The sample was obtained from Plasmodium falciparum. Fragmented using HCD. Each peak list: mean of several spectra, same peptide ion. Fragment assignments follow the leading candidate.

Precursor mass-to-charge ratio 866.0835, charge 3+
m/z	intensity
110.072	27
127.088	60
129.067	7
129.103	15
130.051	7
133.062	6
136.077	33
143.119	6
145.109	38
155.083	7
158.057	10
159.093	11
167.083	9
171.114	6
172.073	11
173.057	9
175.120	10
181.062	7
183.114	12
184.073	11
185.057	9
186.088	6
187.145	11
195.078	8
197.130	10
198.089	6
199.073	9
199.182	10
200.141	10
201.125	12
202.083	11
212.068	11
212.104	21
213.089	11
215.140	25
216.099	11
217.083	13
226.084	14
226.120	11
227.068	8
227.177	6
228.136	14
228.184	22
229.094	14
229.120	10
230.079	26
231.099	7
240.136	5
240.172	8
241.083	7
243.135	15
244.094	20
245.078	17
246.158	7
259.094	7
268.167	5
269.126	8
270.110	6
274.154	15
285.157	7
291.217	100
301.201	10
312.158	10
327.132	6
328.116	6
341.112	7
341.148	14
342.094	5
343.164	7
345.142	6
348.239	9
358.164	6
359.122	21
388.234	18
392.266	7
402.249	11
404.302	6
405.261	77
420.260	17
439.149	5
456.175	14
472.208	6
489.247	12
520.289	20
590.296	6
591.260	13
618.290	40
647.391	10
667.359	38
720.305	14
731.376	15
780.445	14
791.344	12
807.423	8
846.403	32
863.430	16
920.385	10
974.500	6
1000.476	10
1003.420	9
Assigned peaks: 291.217 -> y1 +K(itraq4) | 420.260 -> y2 +E | 647.391 -> y5 +GGL | 807.423 -> y6 +C(cam) | 591.260 -> b4 | 720.305 -> b5 +E | 791.344 -> b6 +A | 920.385 -> b7 +E | 402.249 -> y2-H2O | 1003.420 -> b8-H2O | 145.109 -> whole tag
Best hit: (itraq4)-MAEDEAETIGNLIEEC(cam)GGLEK(itraq4)
Reliability: 90%
Modified residues: an iTRAQ 4-plex tag on the N-terminus, carbamidomethylation on C16 and an iTRAQ 4-plex tag on K21
Formula: C102[13C]6H178N26[15N]2O41S2
Bond coverage: 8 of 20
Order taken from the database: M1-D4, T8-E15, G17-L19